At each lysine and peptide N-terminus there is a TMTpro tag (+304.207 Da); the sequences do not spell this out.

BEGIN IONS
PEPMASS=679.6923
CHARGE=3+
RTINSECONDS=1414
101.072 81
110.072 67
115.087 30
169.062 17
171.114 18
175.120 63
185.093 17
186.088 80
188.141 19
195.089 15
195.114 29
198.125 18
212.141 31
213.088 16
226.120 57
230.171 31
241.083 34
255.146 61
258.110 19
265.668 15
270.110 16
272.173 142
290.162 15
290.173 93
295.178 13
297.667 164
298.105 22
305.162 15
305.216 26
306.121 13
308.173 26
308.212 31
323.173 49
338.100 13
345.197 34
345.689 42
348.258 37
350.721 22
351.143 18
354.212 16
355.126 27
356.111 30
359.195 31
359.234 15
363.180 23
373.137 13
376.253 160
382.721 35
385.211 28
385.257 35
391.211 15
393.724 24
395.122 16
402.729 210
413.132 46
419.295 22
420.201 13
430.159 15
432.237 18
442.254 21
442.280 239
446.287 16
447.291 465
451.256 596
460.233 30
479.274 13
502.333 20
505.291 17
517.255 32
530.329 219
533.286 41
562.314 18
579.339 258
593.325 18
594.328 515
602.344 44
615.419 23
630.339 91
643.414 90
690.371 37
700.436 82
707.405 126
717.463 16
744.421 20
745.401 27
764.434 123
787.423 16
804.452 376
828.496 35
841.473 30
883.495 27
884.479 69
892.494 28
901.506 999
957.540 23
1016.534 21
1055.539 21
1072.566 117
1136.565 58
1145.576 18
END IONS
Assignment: AAM(ox)LGQEDPPQHGLPR (confident)
Modifications: oxidation on M3 | Chemical formula: C81[13C]7H142N24[15N]2O27S | Explained intensity: 84% | Bonds covered: 14 of 15 | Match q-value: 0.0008 | From protein: Fatty acid synthase (Fasn, P19096) | Position in protein: 1160-1175 | Taxon: Mus musculus | Observed mass: 2036.055 Da | Order not shown by the fragments: P10-Q11
Annotated peaks: 101.07 -> imm(Q), 110.07 -> imm(H), 171.11 -> int LG, 175.12 -> y(1), 185.09 -> int DP-CO, 186.09 -> int GQ, 195.09 -> int HG, 195.11 -> int PP, 198.13 -> int PQ-CO, 213.09 -> int DP, 226.12 -> int PQ, 255.15 -> y(2)-NH3, 258.11 -> int QE, 272.17 -> y(2), 290.17 -> y(5)++, 305.22 -> intact tag, 308.17 -> int HGL, 323.17 -> int PPQ, 345.69 -> y(6)-NH3++, 348.26 -> a(1), 355.13 -> int QED-H2O, 363.18 -> int PQH, 373.14 -> int QED, 376.25 -> b(1), 385.26 -> y(3), 402.73 -> y(7)++, 419.30 -> a(2), 420.20 -> int PQHG, 430.16 -> int GQED, 442.28 -> y(4), 447.29 -> b(2), 451.26 -> y(8)++, 460.23 -> int PPQH, 517.26 -> int PPQHG, 530.33 -> b(3)-CH4SO, 533.29 -> int PQHGL, 562.31 -> y(5)-NH3, 579.34 -> y(5), 594.33 -> b(3), 630.34 -> int PPQHGL, 643.41 -> b(4)-CH4SO, 690.37 -> y(6)-NH3, 700.44 -> b(5)-CH4SO, 707.41 -> b(4), 764.43 -> b(5), 787.42 -> y(7)-NH3, 804.45 -> y(7), 828.50 -> b(6)-CH4SO, 884.48 -> y(8)-NH3, 892.49 -> b(6), 901.51 -> y(8), 957.54 -> b(7)-CH4SO, 1016.53 -> y(9), 1072.57 -> b(8)-CH4SO, 1136.57 -> b(8), 1145.58 -> y(10)

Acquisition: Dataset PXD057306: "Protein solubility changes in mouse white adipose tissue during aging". The sample analysed here came from Mus musculus. Conditions of this sample: run type: fraction series; material: white adipose tissue; fraction: basic pH reverse phase fraction 26. Digestion was done with trypsin. Acquisition: HCD on Q Exactive HF.